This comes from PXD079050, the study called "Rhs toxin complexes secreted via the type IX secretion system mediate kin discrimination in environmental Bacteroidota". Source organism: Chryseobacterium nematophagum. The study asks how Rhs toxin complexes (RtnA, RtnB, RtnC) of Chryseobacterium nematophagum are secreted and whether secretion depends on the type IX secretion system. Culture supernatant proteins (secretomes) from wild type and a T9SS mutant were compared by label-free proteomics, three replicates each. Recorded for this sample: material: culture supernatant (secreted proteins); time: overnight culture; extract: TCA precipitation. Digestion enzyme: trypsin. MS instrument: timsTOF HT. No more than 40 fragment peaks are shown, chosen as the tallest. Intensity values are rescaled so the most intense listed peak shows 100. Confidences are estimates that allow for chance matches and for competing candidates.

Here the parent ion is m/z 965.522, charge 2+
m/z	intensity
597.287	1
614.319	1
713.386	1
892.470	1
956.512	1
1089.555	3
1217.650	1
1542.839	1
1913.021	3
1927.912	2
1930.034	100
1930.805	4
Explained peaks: 1089.555 is y9; 1217.650 is y10; 614.319 is b6; 713.386 is b7; 892.470 is b16^2; 597.287 is b6-NH3; 956.512 is prec-H2O^2; 1930.034 is prec
Leading candidate: GTVENLVKPENKEMLTK
Confidence in the match: probable, 90%
PTMs: none | Molecular formula: C83H144N22O28S | Calculated monoisotopic mass: 1929.0241 Da | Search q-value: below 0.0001 | Residues the ladder does not order: G1-L6, P9-T16